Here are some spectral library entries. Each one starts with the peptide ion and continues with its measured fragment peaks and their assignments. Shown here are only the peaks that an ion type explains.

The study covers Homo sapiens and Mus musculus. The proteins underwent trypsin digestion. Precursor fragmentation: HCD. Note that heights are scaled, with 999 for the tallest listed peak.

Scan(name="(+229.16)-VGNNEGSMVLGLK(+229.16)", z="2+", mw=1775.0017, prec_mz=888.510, mass=[230.1696, 301.2433, 329.2384, 376.2752, 386.2599, 472.3086, 489.3596, 500.3025, 546.3808, 586.3517, 614.3437, 659.4642, 715.3938, 743.3870, 758.5306, 800.4077, 869.4296, 879.5001, 879.9941, 976.6044, 990.4844, 1001.4587, 1018.4794, 1033.6241, 1089.5511, 1100.5273, 1117.5481, 1144.6523, 1162.6594, 1230.6342, 1276.7122, 1287.6560, 1400.7441, 1447.7743], rel_int=[999, 228, 214, 452, 100, 51, 94, 97, 377, 54, 107, 275, 88, 153, 109, 64, 25, 105, 189, 55, 109, 32, 282, 147, 71, 27, 262, 23, 44, 151, 33, 127, 57, 108], annotation=["tag ion", "a1", "b1", "y1", "b2", "a3", "y2", "b3", "y3", "a4", "b4", "y4", "a5", "b5", "y5", "b6", "b7-H2O", "p-H2O^2", "p-NH3^2", "y7", "a8", "b8-NH3", "b8", "y8", "a9", "b9-NH3", "b9", "y9-H2O", "y9", "b10", "y10", "b11", "b12", "y12"])
Certainty: high